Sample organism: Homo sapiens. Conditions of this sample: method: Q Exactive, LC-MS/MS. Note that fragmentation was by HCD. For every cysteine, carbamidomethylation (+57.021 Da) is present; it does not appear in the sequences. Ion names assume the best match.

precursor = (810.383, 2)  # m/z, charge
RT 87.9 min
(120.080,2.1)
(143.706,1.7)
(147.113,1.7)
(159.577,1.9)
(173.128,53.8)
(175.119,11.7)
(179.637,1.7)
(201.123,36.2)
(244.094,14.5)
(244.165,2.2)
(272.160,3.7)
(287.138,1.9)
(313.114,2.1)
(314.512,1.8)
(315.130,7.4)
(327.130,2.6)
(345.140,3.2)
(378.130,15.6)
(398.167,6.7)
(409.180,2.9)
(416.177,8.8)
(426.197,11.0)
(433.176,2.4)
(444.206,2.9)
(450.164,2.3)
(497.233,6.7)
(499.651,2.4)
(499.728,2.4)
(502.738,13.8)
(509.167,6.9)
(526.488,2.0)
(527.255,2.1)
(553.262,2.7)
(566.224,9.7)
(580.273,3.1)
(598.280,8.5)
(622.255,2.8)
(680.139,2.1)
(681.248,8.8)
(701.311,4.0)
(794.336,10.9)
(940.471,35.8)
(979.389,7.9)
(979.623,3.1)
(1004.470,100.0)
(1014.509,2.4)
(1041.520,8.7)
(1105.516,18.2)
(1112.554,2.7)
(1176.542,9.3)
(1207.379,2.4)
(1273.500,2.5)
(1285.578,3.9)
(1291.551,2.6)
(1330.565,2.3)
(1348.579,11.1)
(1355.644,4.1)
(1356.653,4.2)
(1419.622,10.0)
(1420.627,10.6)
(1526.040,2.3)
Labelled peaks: 175.119 = y(1) +R, 566.224 = y(4) +EM(+15.99)D, 681.248 = y(5) +D, 794.336 = y(6) +L, 1004.470 = y(8) +PL, 502.738 = y(8)^2+, 1105.516 = y(9) +T, 553.262 = y(9)^2+, 1176.542 = y(10) +A, 201.123 = b(2) +SI, 272.160 = b(3) +A, 444.206 = b(5) +GD, 940.471 = y(8)-CH4SO, 1041.520 = y(9)-CH4SO, 1112.554 = y(10)-CH4SO, 580.273 = y(10)-NH3^2+, 1355.644 = y(13)-CH4SO, 701.311 = y(13)-H2O^2+, 426.197 = b(5)-H2O, 497.233 = b(6)-H2O, 598.280 = b(7)-H2O, 173.128 = a(2), 244.165 = a(3), 244.094 = internal AGD, 315.130 = internal AGDA, 345.140 = internal GDAT, 1356.653 = y(13)-CH4SO iso1
Candidates:
* SIAGDATPLLDEM(+15.99)DR (99%)
Modified residues: oxidation on M13
Bonds covered: 9 of 14
Protein match: Transcription elongation factor SPT6 (SUPT6H, Q7KZ85)
Protein positions: 1712-1726
Species: Homo sapiens
Stretches of unproven order: S1-I2, G4-D5, P8-L9, E12-D14